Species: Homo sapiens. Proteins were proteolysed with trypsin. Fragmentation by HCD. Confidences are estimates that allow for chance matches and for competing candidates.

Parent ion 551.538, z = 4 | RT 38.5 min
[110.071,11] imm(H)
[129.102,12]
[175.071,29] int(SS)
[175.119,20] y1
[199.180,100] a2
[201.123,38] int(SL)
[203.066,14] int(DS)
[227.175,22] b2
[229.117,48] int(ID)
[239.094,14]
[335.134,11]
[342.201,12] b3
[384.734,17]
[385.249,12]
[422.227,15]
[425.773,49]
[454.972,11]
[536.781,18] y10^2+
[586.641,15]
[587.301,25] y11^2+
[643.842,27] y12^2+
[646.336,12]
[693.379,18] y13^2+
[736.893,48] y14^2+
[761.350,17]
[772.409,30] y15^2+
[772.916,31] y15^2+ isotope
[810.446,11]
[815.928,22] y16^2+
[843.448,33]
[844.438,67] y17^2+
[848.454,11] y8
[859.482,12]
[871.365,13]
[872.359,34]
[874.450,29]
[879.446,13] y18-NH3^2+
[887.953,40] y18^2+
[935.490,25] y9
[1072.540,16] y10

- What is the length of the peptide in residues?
  The peptide has 22 residues.

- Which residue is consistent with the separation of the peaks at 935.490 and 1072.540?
  Gap: 137.050 | Match: histidine (H) | Residue mass: 137.059

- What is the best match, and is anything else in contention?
    LIDSSGSASVLTHSSSGNSLKR | near certain, 99%

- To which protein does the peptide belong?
  Oxysterol-binding protein-related protein 9 (OSBPL9, Q96SU4), residues 311 to 332.

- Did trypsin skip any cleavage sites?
  The count is 1, after K21.

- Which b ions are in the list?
  b2 and b3.

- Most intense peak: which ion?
  The m/z 199.180 peak is a2, meaning the first 2 residues (LI), charge 1+, minus CO.